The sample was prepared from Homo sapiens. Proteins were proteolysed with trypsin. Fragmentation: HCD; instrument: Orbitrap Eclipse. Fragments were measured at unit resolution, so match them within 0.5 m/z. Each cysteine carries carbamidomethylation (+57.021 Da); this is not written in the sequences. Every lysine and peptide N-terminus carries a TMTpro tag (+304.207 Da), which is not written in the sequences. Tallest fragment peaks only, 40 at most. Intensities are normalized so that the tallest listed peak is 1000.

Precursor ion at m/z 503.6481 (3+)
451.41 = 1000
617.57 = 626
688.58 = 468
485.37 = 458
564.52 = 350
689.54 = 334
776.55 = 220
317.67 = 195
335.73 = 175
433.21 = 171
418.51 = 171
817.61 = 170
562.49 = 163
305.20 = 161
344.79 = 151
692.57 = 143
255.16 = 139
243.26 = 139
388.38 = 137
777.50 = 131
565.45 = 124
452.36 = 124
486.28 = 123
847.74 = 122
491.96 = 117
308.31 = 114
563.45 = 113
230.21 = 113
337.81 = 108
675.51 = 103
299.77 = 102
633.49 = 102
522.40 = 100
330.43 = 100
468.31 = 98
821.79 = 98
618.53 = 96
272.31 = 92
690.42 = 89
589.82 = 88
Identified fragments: 451.41 y1 | 617.57 b3 | 688.58 b4 | 817.61 b5 | 562.49 y2-NH3 | 344.79 b4++ | 692.57 y3 | 452.36 y1 13C | 675.51 y3-NH3 | 618.53 b3 13C
Best match: QLAAELQK
Confidence: 45%
Lower-ranked matches: QALAEQLK 30%